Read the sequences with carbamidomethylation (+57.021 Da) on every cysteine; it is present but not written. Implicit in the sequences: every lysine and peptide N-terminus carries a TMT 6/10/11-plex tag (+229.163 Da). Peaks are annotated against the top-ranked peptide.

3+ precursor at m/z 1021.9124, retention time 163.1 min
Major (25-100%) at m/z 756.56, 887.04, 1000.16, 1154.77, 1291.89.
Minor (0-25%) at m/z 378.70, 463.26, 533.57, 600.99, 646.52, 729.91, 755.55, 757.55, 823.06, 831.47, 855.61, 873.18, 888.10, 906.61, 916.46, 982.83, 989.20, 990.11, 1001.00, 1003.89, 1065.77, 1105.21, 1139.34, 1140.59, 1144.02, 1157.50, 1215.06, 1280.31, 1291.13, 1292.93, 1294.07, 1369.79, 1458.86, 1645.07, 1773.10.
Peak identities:
* 463.26 = y2
* 756.56 = y5
* 855.61 = y6
* 1065.77 = y8
* 533.57 = y8^2+
* 1291.89 = y10
* 646.52 = y10^2+
* 989.20 = y15^2+
* 600.99 = b6^2+
* 1458.86 = b8
* 729.91 = b8^2+
* 1645.07 = b9
* 823.06 = b9^2+
* 1773.10 = b10
* 887.04 = b10^2+
* 1000.16 = b12^2+
* 1105.21 = b14^2+
* 1154.77 = b15^2+
* 757.55 = y5 M+1
* 1292.93 = y10 M+1
Rank 1: EKEELIEEWQPEPLVPPVSK
Est. probability: 90%
Modified residues: only the fixed ones | Formula: C133[13C]12H230N27[15N]3O41 | Theoretical neutral mass: 3062.7148 Da | Precursor error: +0.2 ppm | Share of listed intensity explained: 83% | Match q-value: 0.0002 | Organism: Mus musculus | Neutral mass: 3062.715 Da

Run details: The specimen is from Mus musculus. Peptides were produced with trypsin as the protease. Fragmentation = CID. Fragment tolerance: 0.5 m/z.